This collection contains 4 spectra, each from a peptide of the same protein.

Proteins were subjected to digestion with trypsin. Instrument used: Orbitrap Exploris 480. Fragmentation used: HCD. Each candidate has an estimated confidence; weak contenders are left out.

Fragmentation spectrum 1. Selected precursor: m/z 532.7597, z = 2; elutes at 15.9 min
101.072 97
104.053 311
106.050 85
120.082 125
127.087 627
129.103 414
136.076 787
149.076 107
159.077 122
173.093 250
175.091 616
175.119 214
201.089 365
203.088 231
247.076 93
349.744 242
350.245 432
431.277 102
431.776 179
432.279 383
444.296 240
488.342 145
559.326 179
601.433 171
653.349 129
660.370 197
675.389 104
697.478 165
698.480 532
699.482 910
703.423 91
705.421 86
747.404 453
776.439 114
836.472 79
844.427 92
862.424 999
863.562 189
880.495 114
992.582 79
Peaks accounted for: {"y1 +R": 175.12, "y4 +GLV": 444.30, "y5 +D": 559.33, "y6 +T": 660.37, "y7 +S": 747.40, "y8 +D": 862.42, "b2 +AM": 203.09, "y8-H2O": 844.43, "a2": 175.09, "immonium M": 104.05}
Candidate: AMDSTDGLVR
Posterior probability: 99%

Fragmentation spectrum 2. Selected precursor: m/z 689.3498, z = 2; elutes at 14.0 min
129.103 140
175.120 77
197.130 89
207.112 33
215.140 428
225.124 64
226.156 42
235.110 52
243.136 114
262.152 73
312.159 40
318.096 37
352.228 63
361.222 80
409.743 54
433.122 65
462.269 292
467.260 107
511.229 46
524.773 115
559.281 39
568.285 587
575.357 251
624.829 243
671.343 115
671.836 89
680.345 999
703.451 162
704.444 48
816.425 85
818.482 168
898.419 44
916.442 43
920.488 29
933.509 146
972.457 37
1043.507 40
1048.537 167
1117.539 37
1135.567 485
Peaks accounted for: {"y1 +R": 175.12, "y2 +S": 262.15, "y3 +V": 361.22, "y4 +T": 462.27, "y5 +L": 575.36, "y6 +K": 703.45, "y6²⁺": 352.23, "y7 +D": 818.48, "y7²⁺": 409.74, "y8 +D": 933.51, "y8²⁺": 467.26, "y9 +D": 1048.54, "y9²⁺": 524.77, "y10 +S": 1135.57, "y10²⁺": 568.29, "y11²⁺ +L": 624.83, "b2 +EL": 243.14, "b8": 916.44, "y10-H2O": 1117.54, "y10-H2O²⁺": 559.28, "b2-H2O": 225.12, "b3-H2O": 312.16, "b8-H2O": 898.42, "a2": 215.14, "precursor-H2O²⁺": 680.35, "int. SDD": 318.10, "int. SDDD": 433.12}
Candidate: ELSDDDKLTVSR
Posterior probability: 99%

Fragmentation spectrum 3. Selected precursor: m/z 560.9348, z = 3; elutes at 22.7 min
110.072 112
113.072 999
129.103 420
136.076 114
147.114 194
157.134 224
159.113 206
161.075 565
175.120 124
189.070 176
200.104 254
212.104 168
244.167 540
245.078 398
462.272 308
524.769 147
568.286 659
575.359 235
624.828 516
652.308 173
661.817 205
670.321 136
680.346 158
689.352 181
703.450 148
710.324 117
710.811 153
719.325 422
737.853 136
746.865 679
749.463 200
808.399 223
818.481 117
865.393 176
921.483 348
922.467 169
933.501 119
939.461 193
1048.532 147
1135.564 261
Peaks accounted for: {"y1 +R": 175.12, "y4 +TVS": 462.27, "y5 +L": 575.36, "y6 +K": 703.45, "y7 +D": 818.48, "y8 +D": 933.50, "y9 +D": 1048.53, "y9²⁺": 524.77, "y10 +S": 1135.56, "y10²⁺": 568.29, "y11²⁺ +L": 624.83, "y12²⁺ +E": 689.35, "y13²⁺ +D": 746.87, "b2 +GM": 189.07, "b13²⁺": 710.32, "y12-H2O²⁺": 680.35, "y13-H2O²⁺": 737.85, "a2": 161.08, "int. DE": 245.08}
Candidate: GMDELSDDDKLTVSR
Posterior probability: 99%

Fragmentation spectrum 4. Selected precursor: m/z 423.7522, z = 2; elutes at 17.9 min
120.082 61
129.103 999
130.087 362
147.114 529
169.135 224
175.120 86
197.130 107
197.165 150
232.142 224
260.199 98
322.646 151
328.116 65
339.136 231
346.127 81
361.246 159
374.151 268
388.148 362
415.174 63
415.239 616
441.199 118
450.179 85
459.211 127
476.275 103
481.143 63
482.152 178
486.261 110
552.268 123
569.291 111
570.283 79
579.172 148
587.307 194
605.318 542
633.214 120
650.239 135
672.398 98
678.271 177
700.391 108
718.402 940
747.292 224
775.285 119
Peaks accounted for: {"y1 +K": 147.11, "y2 +I": 260.20, "y3 +T": 361.25, "y4 +D": 476.28, "y5 +E": 605.32, "y6 +L": 718.40, "b4": 486.26, "b5 +T": 587.31, "b6 +I": 700.39, "y1-H2O": 129.10, "y1-NH3": 130.09, "b5-H2O": 569.29, "b5-NH3": 570.28, "a6": 672.40, "precursor-NH3²⁺": 415.24, "int. EDT-H2O": 328.12, "int. EDT": 346.13, "int. LEDT": 459.21}
Candidate: KLEDTIK
Posterior probability: 99%

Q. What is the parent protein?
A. ATP synthase subunit beta (atpD, A0A4P6I4U9, Solidesulfovibrio carbinolicus).

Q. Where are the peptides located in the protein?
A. AMDSTDGLVR (65-74), GMDELSDDDKLTVSR (389-403), ELSDDDKLTVSR (392-403), KLEDTIK (430-436).

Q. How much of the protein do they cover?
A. Residue count: 32 covered of 470 total (7%).